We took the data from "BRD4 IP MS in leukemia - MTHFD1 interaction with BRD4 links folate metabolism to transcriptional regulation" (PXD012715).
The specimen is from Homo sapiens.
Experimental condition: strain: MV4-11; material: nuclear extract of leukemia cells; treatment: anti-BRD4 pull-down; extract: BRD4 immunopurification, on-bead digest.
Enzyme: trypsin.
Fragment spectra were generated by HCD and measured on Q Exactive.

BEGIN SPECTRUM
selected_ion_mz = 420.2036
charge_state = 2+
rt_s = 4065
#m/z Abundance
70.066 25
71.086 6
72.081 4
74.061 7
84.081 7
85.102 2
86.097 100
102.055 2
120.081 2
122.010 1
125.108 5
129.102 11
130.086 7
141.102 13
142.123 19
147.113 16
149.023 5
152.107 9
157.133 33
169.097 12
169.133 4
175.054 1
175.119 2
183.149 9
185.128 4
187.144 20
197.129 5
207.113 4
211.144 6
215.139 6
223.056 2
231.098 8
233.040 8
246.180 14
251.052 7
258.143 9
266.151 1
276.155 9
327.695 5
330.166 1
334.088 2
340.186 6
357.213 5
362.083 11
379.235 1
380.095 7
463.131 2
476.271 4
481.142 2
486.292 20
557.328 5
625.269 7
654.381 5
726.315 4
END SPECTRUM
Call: TLC(mmts)ETVK (prob. 90%)
Modified residues: methylthio (MMTS) blocking on C3; Elemental formula: C34H62N8O12S2; Precursor error: -0.3 ppm; Share of listed intensity explained: 46%; Backbone bonds with an ion: 4 of 6; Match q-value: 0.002; Neutral mass: 838.393 Da; Residues the ladder does not order: T1-L2, E4-T5
Ion assignments: 72.08 [immonium V]; 74.06 [a1]; 84.08 [immonium K-NH3]; 86.10 [immonium L/I]; 102.06 [immonium E]; 129.10 [y1-H2O]; 130.09 [y1-NH3]; 147.11 [y1]; 187.14 [a2]; 197.13 [b2-H2O]; 215.14 [b2]; 246.18 [y2]; 330.17 [internal ETV]; 362.08 [internal C(mmts)ET-H2O]; 380.10 [internal C(mmts)ET]; 476.27 [y4]; 625.27 [y5]